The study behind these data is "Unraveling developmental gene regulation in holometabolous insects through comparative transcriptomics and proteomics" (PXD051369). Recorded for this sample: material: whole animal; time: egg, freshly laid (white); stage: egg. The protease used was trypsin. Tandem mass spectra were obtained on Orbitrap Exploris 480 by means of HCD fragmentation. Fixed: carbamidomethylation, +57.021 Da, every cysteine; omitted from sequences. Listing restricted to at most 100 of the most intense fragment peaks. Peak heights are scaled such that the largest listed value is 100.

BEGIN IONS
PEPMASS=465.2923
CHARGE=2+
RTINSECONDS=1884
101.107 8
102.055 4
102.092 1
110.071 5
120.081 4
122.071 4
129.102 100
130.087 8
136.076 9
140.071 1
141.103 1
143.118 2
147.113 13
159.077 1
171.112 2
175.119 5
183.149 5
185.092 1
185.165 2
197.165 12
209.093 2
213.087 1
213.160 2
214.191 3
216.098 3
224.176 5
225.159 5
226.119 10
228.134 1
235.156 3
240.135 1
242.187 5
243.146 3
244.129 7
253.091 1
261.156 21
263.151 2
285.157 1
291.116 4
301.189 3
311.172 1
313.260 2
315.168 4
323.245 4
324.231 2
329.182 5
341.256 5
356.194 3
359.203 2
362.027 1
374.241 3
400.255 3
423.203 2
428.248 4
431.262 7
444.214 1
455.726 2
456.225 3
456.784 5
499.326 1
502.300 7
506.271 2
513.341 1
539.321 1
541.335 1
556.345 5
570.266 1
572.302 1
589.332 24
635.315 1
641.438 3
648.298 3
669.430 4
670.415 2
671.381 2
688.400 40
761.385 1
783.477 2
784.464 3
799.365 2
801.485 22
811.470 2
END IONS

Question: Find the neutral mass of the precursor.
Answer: By the relation M = (m/z − 1.00728) × 2, M is 928.570 Da.

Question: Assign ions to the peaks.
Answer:
y1 +K 147.113
y2 +N 261.156
y3 +I 374.241
y4 +G 431.262
y5 +A 502.300
y6 +S 589.332
y7 +V 688.400
y8 +L 801.485
b2 +KL 242.187
b3 +V 341.256
b5 +SA 499.326
b6 +G 556.345
b7 +I 669.430
b8 +N 783.477
y1-18 129.102
y1-17 130.087
y2-18 243.146
y2-17 244.129
y6-17 572.302
y8-17 784.464
b2-18 224.176
b2-17 225.159
b3-18 323.245
b3-17 324.231
b6-17 539.321
a1 101.107
a2 214.191
a3 313.260
a7 641.438
precursor-17^2+ 456.784
int GI-28 143.118
int SA 159.077
int GI 171.112
int LV-28 185.165
int LV 213.160
int SAG 216.098
int IN 228.134
int GIN 285.157
int VSAG 315.168
int SAGI 329.182
int AGIN 356.194

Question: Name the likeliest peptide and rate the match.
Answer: KLVSAGINK
Conf.: 99%